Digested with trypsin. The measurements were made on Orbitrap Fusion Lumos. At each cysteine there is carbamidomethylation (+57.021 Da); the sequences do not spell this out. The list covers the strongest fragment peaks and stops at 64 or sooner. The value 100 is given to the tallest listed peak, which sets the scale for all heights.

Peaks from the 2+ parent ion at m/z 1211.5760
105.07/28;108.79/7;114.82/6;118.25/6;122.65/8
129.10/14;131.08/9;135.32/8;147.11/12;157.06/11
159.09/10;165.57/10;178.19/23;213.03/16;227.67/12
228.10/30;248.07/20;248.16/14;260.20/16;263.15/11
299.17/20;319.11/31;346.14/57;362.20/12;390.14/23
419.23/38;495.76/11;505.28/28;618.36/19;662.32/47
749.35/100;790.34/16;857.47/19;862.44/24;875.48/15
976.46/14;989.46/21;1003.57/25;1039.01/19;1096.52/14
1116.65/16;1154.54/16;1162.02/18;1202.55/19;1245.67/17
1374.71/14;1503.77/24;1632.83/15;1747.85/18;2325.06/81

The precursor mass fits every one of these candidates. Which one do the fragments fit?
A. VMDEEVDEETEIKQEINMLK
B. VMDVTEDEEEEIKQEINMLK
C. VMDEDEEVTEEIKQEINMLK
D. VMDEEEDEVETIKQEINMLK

(B)

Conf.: high
Marked peaks:
- 129.10: y1-H2O
- 147.11: y1
- 260.20: y2
- 346.14: b3
- 505.28: y4
- 618.36: y5
- 790.34: b7
- 857.47: y7-H2O
- 989.46: y16(2+)
- 1003.57: y8
- 1039.01: y17(2+)
- 1096.52: y18(2+)
- 1116.65: y9
- 1162.02: y19(2+)
- 1202.55: parent-H2O(2+)
- 1245.67: y10
- 1374.71: y11
- 1503.77: y12
- 1632.83: y13
- 1747.85: y14